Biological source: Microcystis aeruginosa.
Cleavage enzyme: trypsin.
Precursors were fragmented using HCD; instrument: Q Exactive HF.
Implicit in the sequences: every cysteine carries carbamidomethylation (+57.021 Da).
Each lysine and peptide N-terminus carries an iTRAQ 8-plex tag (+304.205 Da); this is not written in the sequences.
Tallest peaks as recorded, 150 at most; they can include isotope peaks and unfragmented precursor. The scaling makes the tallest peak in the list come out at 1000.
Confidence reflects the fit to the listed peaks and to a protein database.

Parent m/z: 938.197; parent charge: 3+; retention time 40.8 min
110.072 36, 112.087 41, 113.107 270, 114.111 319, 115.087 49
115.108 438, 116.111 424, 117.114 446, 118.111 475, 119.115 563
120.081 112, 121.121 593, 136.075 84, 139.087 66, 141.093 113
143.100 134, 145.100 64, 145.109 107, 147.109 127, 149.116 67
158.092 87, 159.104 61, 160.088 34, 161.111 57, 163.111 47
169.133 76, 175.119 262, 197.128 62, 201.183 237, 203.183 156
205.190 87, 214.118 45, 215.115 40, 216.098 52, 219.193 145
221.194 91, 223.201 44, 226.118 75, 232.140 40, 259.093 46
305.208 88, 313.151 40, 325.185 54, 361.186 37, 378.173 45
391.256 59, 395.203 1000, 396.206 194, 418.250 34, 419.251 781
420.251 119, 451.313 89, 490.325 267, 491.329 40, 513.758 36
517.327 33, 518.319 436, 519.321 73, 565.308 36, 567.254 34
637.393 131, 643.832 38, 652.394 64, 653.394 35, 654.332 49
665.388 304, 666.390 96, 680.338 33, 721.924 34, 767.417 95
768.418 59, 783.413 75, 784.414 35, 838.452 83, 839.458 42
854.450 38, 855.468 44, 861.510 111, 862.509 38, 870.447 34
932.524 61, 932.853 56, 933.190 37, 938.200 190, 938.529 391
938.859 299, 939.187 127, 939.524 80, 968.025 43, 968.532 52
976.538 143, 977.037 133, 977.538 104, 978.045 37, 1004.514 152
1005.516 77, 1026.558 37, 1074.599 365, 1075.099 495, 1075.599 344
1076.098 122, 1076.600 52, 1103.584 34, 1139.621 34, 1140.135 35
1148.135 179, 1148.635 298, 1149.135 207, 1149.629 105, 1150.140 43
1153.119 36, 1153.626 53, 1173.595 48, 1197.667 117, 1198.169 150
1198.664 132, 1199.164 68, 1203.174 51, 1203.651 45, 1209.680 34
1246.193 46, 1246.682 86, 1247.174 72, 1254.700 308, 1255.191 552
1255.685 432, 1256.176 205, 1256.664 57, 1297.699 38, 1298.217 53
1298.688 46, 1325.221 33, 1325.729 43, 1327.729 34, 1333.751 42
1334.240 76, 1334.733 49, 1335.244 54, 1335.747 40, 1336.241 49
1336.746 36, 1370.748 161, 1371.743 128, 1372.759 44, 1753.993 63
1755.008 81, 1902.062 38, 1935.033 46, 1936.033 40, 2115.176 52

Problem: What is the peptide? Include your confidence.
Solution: NVFPVPSAGIRPGIVPQVLGDYGR
Probability correct: 99%
Next best: none

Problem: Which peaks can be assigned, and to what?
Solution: 112.087 = imm. R-17 | 113.107 = reporter ion | 114.111 = reporter ion | 115.108 = reporter ion | 116.111 = reporter ion | 117.114 = reporter ion | 118.111 = reporter ion | 119.115 = reporter ion | 121.121 = reporter ion | 136.075 = imm. Y | 158.092 = y(1)-17 | 169.133 = internal PV-28 | 175.119 = y(1) | 197.128 = internal PV | 215.115 = y(2)-17 | 216.098 = internal SAG | 226.118 = internal PQ | 232.140 = y(2) | 313.151 = internal PSAG | 325.185 = internal VPQ | 378.173 = y(3)-17 | 391.256 = a(1) | 395.203 = y(3) | 396.206 = y(3) 13C | 419.251 = b(1) | 420.251 = b(1) 13C | 490.325 = a(2) | 491.329 = a(2) 13C | 518.319 = b(2) | 519.321 = b(2) 13C | 567.254 = y(5) | 637.393 = a(3) | 665.388 = b(3) | 666.390 = b(3) 13C | 680.338 = y(6) | 721.924 = b(11)^2+ | 861.510 = b(5) | 862.509 = b(5) 13C | 932.524 = parent-17^3+ | 932.853 = parent-17^3+ 13C | 933.190 = parent-17^3+ 13C2 | 938.200 = parent^3+ | 938.529 = parent^3+ 13C | 938.859 = parent^3+ 13C2 | 939.187 = parent^3+ 13C3 | 968.025 = y(19)-17^2+ | 968.532 = y(19)-17^2+ 13C | 976.538 = y(19)^2+ | 977.037 = y(19)^2+ 13C | 977.538 = y(19)^2+ 13C2 | 978.045 = y(19)^2+ 13C3 | 1004.514 = y(9) | 1005.516 = y(9) 13C | 1074.599 = y(21)^2+ | 1075.099 = y(21)^2+ 13C | 1075.599 = y(21)^2+ 13C2 | 1076.098 = y(21)^2+ 13C3 | 1103.584 = y(10) | 1139.621 = y(22)-17^2+ | 1148.135 = y(22)^2+ | 1148.635 = y(22)^2+ 13C | 1149.135 = y(22)^2+ 13C2 | 1149.629 = y(22)^2+ 13C3 | 1197.667 = y(23)^2+ | 1198.169 = y(23)^2+ 13C | 1198.664 = y(23)^2+ 13C2 | 1199.164 = y(23)^2+ 13C3 | 1209.680 = b(21)^2+ | 1370.748 = y(13) | 1371.743 = y(13) 13C | 1935.033 = y(19)-17 | 1936.033 = y(19)-17 13C

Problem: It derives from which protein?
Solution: 2,3-diketo-5-methylthiopentyl-1-phosphate enolase (mtnW, B0JTU1), residues 308 to 331.

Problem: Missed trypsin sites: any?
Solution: Zero.

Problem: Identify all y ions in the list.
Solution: y1, y2, y3, y5, y6, y9, y10, y13, y19, y21, y22 and y23.

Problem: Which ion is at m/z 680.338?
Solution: The ion observed at m/z 680.338 is y(6). It represents the last 6 residues (LGDYGR), charge 1+.